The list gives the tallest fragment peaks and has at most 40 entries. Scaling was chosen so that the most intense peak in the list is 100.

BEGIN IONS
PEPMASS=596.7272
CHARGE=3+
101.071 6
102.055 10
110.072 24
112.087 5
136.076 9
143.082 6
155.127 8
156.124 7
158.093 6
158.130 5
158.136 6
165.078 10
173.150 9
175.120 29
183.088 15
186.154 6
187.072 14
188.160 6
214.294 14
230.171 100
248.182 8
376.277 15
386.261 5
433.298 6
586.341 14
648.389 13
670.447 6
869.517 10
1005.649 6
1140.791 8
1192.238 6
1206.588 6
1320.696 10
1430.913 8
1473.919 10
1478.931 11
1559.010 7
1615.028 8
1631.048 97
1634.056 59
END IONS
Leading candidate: K[TMT6plex]LAQLK[TMT6plex]SQGK[TMT6plex]
Chance of being right: 50%
Could also be: [TMT6plex]-KLAQLK[TMT6plex]SQGK[TMT6plex], 40%
The peaks do not settle the modification site.
Precursor neutral mass: 1787.160 Da
Matched peaks, taking the likeliest candidate:
230.171 whole tag
376.277 y1
648.389 y4
1140.791 b6
1430.913 y9
433.298 y2
670.447 b4
1005.649 y5
101.071 imm(Q)

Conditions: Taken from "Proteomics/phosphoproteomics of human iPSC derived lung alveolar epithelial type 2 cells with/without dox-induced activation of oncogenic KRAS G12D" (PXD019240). Source organism: Homo sapiens. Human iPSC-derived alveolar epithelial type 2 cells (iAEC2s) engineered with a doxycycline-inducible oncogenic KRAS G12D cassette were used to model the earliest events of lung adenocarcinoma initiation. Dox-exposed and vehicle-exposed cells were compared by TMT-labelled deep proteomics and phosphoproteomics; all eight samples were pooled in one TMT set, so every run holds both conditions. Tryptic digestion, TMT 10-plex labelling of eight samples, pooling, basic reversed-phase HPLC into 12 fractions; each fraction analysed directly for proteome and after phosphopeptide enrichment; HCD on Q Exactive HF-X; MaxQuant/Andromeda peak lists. Sample conditions: strain: iPSC line with NKX2-1 GFP and SFTPC tdTomato reporters; material: iPSC-derived alveolar epithelial type 2 cells; genotype: doxycycline-inducible KRAS G12D in AAVS1; extract: whole proteome; tmt mix: doxycycline vs vehicle. The protein sample was treated with trypsin for digestion. MS used: Q Exactive HF-X. Fragment peaks have been charge-reduced to 1+ wherever their charge could be determined.